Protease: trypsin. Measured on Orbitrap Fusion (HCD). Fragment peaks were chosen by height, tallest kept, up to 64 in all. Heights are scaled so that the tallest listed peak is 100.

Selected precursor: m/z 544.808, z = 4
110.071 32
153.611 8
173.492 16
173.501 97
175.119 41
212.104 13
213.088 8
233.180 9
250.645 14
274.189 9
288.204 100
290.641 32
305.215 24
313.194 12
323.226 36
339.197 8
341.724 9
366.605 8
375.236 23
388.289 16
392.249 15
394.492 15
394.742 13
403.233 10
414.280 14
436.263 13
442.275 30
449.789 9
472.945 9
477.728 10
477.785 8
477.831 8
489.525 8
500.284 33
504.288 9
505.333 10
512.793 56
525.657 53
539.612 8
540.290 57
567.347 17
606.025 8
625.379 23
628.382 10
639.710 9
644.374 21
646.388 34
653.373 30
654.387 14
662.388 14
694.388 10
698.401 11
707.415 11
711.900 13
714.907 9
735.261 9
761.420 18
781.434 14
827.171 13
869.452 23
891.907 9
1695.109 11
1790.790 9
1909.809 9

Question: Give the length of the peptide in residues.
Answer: The peptide has 17 residues.

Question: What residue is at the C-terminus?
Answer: Arginine, R.

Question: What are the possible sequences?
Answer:
- TARPNITDNK[TMTpro]DGTITVR, high, 99%

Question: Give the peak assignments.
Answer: 175.12 y_1; 274.19 y_2; 305.22 cleaved tag; 375.24 y_3; 540.29 b_5; 625.38 a_6; 628.38 y_6-18; 646.39 y_6; 653.37 b_6; 654.39 y_9^2; 711.90 y_10^2; 761.42 y_7; 869.45 b_8

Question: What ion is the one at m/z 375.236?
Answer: At m/z 375.236 the ion is y_3, which denotes the last 3 residues (TVR), charge 1+.